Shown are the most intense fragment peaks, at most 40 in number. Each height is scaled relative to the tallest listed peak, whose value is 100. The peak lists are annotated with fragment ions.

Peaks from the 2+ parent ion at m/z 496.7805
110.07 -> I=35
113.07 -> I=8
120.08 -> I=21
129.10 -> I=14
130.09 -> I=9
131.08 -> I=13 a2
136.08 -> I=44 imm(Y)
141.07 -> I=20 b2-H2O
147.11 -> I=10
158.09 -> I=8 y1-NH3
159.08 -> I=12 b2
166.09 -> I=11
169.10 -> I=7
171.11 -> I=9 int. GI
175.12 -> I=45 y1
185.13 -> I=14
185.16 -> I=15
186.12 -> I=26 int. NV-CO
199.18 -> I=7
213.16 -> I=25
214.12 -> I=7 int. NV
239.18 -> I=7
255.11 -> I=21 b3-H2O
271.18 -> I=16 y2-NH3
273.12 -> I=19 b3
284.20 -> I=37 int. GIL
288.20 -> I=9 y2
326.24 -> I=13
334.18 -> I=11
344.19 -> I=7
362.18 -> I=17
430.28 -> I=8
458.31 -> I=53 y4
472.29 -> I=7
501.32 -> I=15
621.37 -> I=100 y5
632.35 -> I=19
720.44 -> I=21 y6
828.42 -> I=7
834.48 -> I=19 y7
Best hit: GTNVYGILR
Estimated probability: 99%
Calculated mass: 991.5451 Da | Bonds covered: 6 of 8 | Neutral mass: 991.546 Da | Order not fixed by the main ion series: G1-T2, G6-I7

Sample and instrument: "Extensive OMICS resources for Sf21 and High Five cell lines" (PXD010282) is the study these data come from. The study covers Spodoptera frugiperda and Trichoplusia ni. Recorded for this sample: strain: Sf21; material: cells; extract: tryptic peptides, high pH reversed-phase prefractionated; method: MaxQuant Andromeda peak list, HCD FTMS. The protease here was trypsin. Where isotope peaks gave a fragment's charge, it was converted to its singly charged m/z.